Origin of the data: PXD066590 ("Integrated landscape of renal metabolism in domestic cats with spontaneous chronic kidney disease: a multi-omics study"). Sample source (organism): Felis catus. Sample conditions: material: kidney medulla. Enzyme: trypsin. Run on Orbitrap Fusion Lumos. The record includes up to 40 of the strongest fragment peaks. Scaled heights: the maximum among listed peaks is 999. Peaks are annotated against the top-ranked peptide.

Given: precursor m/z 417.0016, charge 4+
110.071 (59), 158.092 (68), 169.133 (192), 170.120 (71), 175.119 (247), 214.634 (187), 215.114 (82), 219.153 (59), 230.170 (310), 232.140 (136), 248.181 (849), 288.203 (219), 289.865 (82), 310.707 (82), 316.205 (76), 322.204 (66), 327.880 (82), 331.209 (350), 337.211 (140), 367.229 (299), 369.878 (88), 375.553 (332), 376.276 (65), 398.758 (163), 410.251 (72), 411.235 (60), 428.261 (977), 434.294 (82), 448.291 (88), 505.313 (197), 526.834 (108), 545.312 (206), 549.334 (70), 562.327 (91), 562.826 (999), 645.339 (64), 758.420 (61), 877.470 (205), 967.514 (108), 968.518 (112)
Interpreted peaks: 175.119 y1 +R, 232.140 y2 +G, 331.209 y3 +V, 428.261 y4 +P, 214.634 y4++, 448.291 b8++, 505.313 b9++ +N, 562.826 b10++ +D, 158.092 y1-NH3, 215.114 y2-NH3, 410.251 y4-H2O, 411.235 y4-NH3, 967.514 y9-NH3, 968.518 y9-NH3 M+1
Sequence: GILRQITLNDLPVGR - 0.99
Molecular formula: C73H129N23O21; Theoretical neutral mass: 1663.9733 Da; Intensity explained: 47%; Organism: Felis catus; Measured neutral mass: 1663.977 Da; Stretches of unproven order: G1-L8